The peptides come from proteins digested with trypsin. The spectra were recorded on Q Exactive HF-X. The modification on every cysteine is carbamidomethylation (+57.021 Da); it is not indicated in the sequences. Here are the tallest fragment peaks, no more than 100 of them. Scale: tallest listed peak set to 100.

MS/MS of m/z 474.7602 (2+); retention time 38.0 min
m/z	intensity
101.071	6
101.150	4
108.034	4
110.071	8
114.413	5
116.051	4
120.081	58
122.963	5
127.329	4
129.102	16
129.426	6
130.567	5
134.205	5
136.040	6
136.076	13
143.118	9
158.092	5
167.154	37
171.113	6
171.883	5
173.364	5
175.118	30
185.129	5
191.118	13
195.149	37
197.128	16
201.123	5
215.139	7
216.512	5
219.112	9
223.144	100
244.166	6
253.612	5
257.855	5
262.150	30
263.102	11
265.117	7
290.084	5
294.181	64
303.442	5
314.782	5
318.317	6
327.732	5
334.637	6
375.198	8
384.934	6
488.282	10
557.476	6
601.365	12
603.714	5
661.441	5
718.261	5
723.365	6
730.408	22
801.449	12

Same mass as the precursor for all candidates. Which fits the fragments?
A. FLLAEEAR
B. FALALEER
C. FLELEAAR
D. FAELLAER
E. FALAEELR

Best fit: D
b and y ions matched to peaks: 3 for A, 4 for B, 2 for C, 7 for D and 4 for E.

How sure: secure, 99%
Peak annotations:
120.081	immonium F
158.092	y1-NH3
175.118	y1
191.118	a2
219.112	b2
375.198	y3
488.282	y4
601.365	y5
730.408	y6
801.449	y7